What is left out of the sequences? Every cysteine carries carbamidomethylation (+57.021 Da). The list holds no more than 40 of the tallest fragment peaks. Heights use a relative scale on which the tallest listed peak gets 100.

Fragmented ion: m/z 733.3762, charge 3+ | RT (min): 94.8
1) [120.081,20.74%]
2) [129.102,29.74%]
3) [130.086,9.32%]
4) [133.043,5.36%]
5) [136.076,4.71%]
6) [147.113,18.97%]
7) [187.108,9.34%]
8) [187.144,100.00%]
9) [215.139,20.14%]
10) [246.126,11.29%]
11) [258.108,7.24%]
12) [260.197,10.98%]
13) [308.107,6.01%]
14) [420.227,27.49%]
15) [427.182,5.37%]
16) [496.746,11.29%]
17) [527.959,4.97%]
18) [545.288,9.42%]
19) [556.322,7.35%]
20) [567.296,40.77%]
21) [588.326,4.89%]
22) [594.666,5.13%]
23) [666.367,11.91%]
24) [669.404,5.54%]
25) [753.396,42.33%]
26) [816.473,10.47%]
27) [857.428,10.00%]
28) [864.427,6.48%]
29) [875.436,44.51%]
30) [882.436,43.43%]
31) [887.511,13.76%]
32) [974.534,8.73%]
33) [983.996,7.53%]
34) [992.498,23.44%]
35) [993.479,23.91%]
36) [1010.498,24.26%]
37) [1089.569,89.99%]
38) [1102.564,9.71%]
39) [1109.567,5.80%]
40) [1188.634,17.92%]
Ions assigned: 147.113 (y1 +K); 260.197 (y2 +L); 420.227 (y3 +C); 567.296 (y4 +F); 666.367 (y5 +V); 753.396 (y6 +S); 882.436 (y7 +E); 1010.498 (y8 +Q); 1109.567 (y9 +V); 992.498 (y17^2+); 215.139 (b2 +TI); 556.322 (b5 +GQR); 669.404 (b6 +I); 816.473 (b7 +F); 887.511 (b8 +A); 974.534 (b9 +S); 1089.569 (b10 +D); 545.288 (b10^2+); 1188.634 (b11 +V); 129.102 (y1-H2O); 130.086 (y1-NH3); 864.427 (y7-H2O); 993.479 (y8-NH3); 496.746 (y8-H2O^2+); 983.996 (y17-NH3^2+); 187.144 (a2); 187.108 (internal-SV); 258.108 (internal-QE); 308.107 (internal-FC); 120.081 (Imm-F); 133.043 (Imm-C(cam))
Candidate: TIGQRIFASDVQESVFCLK, high, 90%
Elemental formula: C97H156N26O30S
Calculated monoisotopic mass: 2197.1201 Da
Mass error: -6.1 ppm
Cleavages seen: 15 of 18
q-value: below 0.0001
Organism: Trichoplusia ni
Precursor neutral mass: 2197.107 Da

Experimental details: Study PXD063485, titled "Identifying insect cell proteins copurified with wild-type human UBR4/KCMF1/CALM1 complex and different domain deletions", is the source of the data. Species: Trichoplusia ni. enzyme=trypsin. Mass spectrometer: Orbitrap Exploris 480. Fragmentation method: HCD.